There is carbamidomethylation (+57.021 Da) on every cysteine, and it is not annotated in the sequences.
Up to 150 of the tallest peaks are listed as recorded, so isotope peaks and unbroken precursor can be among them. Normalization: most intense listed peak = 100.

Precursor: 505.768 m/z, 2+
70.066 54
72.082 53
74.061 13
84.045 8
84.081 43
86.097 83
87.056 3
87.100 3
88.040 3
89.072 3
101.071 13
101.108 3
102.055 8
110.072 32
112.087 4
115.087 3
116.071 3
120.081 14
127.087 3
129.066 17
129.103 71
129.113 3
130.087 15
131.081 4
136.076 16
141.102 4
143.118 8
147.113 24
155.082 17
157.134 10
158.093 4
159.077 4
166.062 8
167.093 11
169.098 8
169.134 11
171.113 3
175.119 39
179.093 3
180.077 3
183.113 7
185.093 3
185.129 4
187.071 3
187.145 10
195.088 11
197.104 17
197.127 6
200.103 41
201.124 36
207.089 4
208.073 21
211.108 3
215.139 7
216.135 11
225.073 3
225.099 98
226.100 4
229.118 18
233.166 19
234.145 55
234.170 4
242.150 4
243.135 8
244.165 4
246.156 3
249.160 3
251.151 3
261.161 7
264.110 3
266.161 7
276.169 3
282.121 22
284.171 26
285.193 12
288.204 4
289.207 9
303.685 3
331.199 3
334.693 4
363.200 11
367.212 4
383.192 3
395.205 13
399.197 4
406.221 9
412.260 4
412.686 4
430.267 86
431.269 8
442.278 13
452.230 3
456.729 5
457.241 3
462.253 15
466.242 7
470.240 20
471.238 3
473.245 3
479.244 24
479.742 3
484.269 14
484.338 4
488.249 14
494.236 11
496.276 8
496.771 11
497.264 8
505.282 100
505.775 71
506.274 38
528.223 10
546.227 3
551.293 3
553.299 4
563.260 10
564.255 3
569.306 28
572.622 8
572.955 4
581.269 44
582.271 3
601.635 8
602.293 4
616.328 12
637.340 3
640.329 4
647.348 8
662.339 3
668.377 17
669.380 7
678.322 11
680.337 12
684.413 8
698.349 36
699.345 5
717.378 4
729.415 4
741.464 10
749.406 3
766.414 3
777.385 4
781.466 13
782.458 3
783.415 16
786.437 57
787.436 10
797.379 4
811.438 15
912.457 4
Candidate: SHGIADPVSK (0.99)
Formula: C43H71N13O15 | Explained intensity: 47% | Bonds covered: 9 of 9 | Measured neutral mass: 1009.521 Da | Order not shown by the fragments: none
Fragment matches: 225.099 is b2 | 430.267 is y4 | 86.097 is Imm-L/I | 129.103 is y1-H2O | 786.437 is y8 | 234.145 is y2 | 70.066 is Imm-P | 72.082 is Imm-V | 581.269 is b6 | 84.081 is Imm-K-NH3 | 110.072 is Imm-H | 147.113 is y1 | 282.121 is b3 | 197.104 is a2 | 130.087 is y1-NH3 | 462.253 is y9++ | 395.205 is b4 | 616.328 is y6 | 169.134 is internal PV-CO | 216.135 is y2-H2O | 678.322 is b7 | 195.088 is internal HG | 167.093 is internal HG-CO | 563.260 is b6-H2O | 157.134 is internal IA-CO | 787.436 is y8 isotope | 431.269 is y4 isotope | 143.118 is internal GI-CO | 466.242 is b5 | 197.127 is internal PV | 777.385 is b8 | 367.212 is a4 | 226.100 is b2 isotope | 412.260 is y4-H2O | 729.415 is y7 | 159.077 is internal AD-CO | 242.150 is internal GIA | 207.089 is b2-H2O | 185.129 is internal IA | 171.113 is internal GI | 101.108 is Imm-K | 264.110 is b3-H2O | 582.271 is b6 isotope | 383.192 is internal ADPV | 88.040 is Imm-D | 87.100 is Imm-L/I isotope | 187.071 is internal AD

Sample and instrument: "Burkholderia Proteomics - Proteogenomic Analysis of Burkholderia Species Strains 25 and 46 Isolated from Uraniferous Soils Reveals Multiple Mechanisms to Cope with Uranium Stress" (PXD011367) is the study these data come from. Derived from Burkholderia sp. H5.7(2011). Sample details: strain: SRS-46; genome: SAMN08567954; material: cells; treatment: untreated (no uranium); dose: 0 µM uranium; time: 1 day; medium: 4 M medium with 0.04% yeast extract. Enzyme used for proteolysis: trypsin. Source instrument: Q Exactive.